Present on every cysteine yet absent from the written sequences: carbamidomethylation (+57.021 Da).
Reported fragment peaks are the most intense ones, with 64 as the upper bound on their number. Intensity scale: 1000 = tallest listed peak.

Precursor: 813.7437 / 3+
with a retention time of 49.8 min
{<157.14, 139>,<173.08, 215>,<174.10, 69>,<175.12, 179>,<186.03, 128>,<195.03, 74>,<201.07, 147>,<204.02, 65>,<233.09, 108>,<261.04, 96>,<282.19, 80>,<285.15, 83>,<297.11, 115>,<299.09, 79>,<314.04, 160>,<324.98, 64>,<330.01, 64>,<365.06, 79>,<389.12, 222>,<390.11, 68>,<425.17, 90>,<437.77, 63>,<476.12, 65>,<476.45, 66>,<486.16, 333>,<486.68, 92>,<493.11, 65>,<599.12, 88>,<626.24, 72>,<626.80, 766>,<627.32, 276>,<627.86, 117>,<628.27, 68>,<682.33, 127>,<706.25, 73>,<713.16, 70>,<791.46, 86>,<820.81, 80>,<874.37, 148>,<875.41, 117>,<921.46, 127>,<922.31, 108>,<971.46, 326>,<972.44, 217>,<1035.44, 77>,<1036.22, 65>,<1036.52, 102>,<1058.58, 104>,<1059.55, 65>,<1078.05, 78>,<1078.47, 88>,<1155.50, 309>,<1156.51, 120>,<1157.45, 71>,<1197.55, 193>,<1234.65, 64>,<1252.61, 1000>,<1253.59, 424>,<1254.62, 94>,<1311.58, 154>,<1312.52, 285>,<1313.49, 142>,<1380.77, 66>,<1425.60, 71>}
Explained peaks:
mz,ion
175.12,y1 +R
425.17,y3 +LH
706.25,y6 +HSG
389.12,y7++ +A
874.37,y8 +P
437.77,y8++
971.46,y9 +P
486.16,y9++
1058.58,y10 +S
1155.50,y11 +P
1252.61,y12 +P
626.80,y12++
1380.77,y13 +Q
820.81,y15++ +PY
921.46,y17++ +LS
1078.47,y20++ +GQE
285.15,b2 +[Carbamyl]-IQ
599.12,b5 +GQE
1234.65,y12-H2O
324.98,b3-NH3
314.04,a3
157.14,b1 or y1-H2O
972.44,y9 iso1
1156.51,y11 iso1
1253.59,y12 iso1
Sequence: [Carbamyl]-IQGQELSPYQPPSPPAHSGLHR, probability 0.90
Chemical formula: C107H163N33O33 | Precursor mass error: +0.1 ppm | Matched intensity: 56% | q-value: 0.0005

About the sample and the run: Enzyme used for proteolysis: trypsin. Fragment ions were generated by HCD. MS2 resolution: low (0.5 m/z tolerance).